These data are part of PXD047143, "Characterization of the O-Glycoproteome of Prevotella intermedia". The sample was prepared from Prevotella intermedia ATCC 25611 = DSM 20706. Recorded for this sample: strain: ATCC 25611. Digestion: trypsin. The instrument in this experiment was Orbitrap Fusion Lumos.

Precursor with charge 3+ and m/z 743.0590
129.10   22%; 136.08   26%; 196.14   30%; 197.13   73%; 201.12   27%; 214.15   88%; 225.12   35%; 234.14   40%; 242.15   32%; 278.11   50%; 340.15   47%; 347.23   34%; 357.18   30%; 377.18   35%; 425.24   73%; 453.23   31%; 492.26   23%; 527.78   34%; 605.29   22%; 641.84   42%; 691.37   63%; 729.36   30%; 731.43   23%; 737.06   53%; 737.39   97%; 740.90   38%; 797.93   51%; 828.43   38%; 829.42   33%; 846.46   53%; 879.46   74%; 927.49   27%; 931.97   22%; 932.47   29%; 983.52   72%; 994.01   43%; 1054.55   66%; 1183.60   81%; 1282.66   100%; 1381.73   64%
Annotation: 1282.66 -> y12+; 737.39 -> p-NH3+++; 214.15 -> a2+; 1183.60 -> y11+; 879.46 -> y16++; 983.52 -> y9+; 1054.55 -> y10+; 846.46 -> y8+; 737.06 -> p-H2O+++; 797.93 -> y15++; 278.11 -> int(YN); 340.15 -> b3-NH3+; 641.84 -> y12++; 234.14 -> y2+; 828.43 -> b7-H2O+; 740.90 -> y14++; 377.18 -> int(YNV); 225.12 -> b2-NH3+; 347.23 -> y3+; 527.78 -> y10++; 829.42 -> b7-NH3+; 242.15 -> b2+; 453.23 -> b4-NH3+; 357.18 -> b3+; 729.36 -> b6-H2O+; 932.47 -> b17-NH3++; 927.49 -> b8-H2O+; 201.12 -> int(LS); 136.08 -> imm(Y); 731.43 -> y7+; 492.26 -> y9++; 931.97 -> b17-H2O++; 129.10 -> y1-H2O+
Best hit: QLDIYNVVVEAHDAALELSK
Est. probability: 0.99
Next best: none found
Modified residues: none | Matched intensity: 80% | Observed mass: 2226.155 Da | Residues whose order the peaks leave open: Q1-L2, A14-E17, S19-K20